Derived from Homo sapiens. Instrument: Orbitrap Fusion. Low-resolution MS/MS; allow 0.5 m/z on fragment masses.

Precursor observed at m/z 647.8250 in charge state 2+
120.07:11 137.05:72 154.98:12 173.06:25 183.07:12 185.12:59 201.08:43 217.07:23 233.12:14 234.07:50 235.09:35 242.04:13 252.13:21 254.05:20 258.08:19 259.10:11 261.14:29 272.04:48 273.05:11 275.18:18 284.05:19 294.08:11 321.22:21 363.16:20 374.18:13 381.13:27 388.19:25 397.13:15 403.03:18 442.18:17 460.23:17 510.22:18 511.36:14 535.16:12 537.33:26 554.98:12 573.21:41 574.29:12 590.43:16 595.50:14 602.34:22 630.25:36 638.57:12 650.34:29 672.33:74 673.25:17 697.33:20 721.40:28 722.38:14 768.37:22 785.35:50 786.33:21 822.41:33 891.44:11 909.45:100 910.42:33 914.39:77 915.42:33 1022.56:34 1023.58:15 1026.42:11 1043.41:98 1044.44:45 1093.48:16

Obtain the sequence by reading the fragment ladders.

For precursor m/z 647.8250 and charge 2+: neutral mass 1293.635 Da.

y series read C-terminus first; origin at water plus a proton (19.018):
y? 185.12: +166.10 = an unassigned stretch
y? 460.23: +275.11 = a gap (could be C(+57.02) + D, or F + K/Q, or K/Q + M(+15.99), in either order)
y? 573.21: +112.98 = L/I
y? 672.33: +99.12 = V
y? 785.35: +113.02 = L/I
y? 914.39: +129.04 = E
y? 1043.41: +129.02 = E
Between the last y ion and the whole peptide (MH+): 251.23 = a gap (could be H + N, in either order)

The b ladder begins at 1.007 (a proton) and is read from the N-terminus:
b2 252.13: +251.12 = a gap (could be H + N, in either order)
b3 381.13: +129.00 = E
b4 510.22: +129.09 = E

What the steps support is [251.12]EELVL[275.11][166.10]; they leave the rest open. L is written for L/I.

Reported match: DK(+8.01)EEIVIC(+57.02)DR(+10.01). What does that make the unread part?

DK(+8.01) weighs 251.136, for the gap of 251.12.
C(+57.02)D weighs 275.058, for the gap of 275.11.
R(+10.01) weighs 166.109, for the gap of 166.10.
Peptide mass: 1293.635 Da (calculated).

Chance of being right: 99%
Identified fragments: y8 1043.41 | y7 914.39 | y5 672.33 | y1 185.12 | b2-H2O 234.07 | y6 785.35 | y8 M+1 1044.44 | y4 573.21 | y7 M+1 915.42 | b3 381.13 | y6-NH3 768.37 | y6 M+1 786.33 | b2 252.13 | b3-H2O 363.16 | b4 510.22 | y3 460.23 | y5 M+1 673.25 | b9-NH3 1093.48 | y9²⁺ 590.43 | y4 M+1 574.29 | y8-NH3 1026.42